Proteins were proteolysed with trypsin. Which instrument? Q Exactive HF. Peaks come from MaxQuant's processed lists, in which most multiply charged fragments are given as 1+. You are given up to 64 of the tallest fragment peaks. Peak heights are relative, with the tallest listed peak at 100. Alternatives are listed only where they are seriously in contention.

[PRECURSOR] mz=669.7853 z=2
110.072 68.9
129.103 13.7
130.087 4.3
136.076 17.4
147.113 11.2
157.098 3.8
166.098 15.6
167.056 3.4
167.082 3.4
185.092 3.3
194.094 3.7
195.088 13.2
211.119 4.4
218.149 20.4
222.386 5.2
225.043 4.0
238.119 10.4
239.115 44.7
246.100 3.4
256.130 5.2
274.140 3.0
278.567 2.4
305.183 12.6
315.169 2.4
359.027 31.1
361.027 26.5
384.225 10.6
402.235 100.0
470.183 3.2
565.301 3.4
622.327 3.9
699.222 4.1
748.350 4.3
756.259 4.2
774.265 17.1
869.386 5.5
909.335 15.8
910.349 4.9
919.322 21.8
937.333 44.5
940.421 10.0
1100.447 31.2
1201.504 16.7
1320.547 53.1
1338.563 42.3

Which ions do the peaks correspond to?
  147.11 y1+
  218.15 y2+
  305.18 y3+
  402.24 y4+
  565.30 y5+
  622.33 y6+
  869.39 y8+
  940.42 y9+
  1100.45 y10+
  1201.50 y11+
  239.12 b2+
  470.18 b4+
  774.27 b7+
  937.33 b8+
  129.10 y1-H2O+
  130.09 y1-NH3+
  384.23 y4-H2O+
  756.26 b7-H2O+
  919.32 b8-H2O+
  211.12 a2+
  909.34 a8+
  1338.56 parent+
  157.10 int(PS-CO)
  167.08 int(PS-H2O)
  185.09 int(PS)
  238.12 int(PSA-H2O)
  256.13 int(PSA)
  110.07 imm. H
  136.08 imm. Y

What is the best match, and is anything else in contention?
{"HTC(+57.02)ASC(+57.02)GYPSAK": "good"}

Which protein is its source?
Ribosomal protein L37 (BJF96_g8757, A0A2J8F9L4), residues 32 to 43.

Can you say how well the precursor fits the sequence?
The error is +5.1 ppm, given a calculated m/z of 669.7819.

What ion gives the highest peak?
m/z 402.235 is assigned as y4+, that is, the last 4 residues (PSAK), charge 1+.

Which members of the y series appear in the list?
y1, y2, y3, y4, y5, y6, y8, y9, y10 and y11.